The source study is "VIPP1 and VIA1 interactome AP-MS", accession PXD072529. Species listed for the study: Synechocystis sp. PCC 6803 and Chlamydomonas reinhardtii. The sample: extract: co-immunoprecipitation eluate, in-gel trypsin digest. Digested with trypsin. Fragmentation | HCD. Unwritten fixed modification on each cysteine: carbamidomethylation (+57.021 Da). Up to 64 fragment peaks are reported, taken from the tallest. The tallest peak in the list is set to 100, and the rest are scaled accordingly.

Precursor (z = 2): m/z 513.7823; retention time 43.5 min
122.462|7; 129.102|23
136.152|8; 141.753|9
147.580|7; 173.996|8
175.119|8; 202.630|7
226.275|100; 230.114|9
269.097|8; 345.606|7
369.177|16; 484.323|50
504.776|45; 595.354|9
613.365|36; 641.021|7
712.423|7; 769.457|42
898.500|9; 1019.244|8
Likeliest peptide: QEGVEPVLR (0.99)
Modifications: none | Formula: C44H75N13O15 | Monoisotopic mass: 1025.5506 Da | Explained intensity: 49% | Taxon: Chlamydomonas reinhardtii | Precursor neutral mass: 1025.550 Da | Residues the ladder does not order: G3-V4, P6-L8
Annotated peaks:
mz,ion
175.12,y1
230.11,a2
484.32,y4
504.78,parent-18(2+)
595.35,y5-18
613.37,y5
769.46,y7
898.50,y8